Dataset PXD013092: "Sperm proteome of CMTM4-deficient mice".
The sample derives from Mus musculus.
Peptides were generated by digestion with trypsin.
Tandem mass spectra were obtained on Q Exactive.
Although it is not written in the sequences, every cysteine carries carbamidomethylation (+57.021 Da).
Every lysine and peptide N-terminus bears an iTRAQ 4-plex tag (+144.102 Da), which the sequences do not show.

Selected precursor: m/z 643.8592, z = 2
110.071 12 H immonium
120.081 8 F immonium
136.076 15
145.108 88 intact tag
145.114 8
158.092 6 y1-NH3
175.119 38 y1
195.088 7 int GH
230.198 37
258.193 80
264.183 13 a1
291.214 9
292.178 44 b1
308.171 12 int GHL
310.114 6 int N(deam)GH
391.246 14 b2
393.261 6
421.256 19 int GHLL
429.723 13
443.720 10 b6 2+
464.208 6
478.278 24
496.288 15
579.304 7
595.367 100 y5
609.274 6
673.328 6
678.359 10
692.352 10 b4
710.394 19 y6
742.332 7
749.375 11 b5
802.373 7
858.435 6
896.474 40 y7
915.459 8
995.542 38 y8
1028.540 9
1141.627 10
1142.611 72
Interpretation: FVWN(deam)GHLLR (high)
Monoisotopic mass: 1285.7053 Da; Precursor mass error: -1.1 ppm; Intensity explained: 58%; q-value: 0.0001; Protein match: Phosphatidylinositol-3-phosphatase SAC1 (Sacm1l, Q9EP69); Location: 166-174; Precursor neutral mass: 1285.704 Da; Order not fixed by the main ion series: none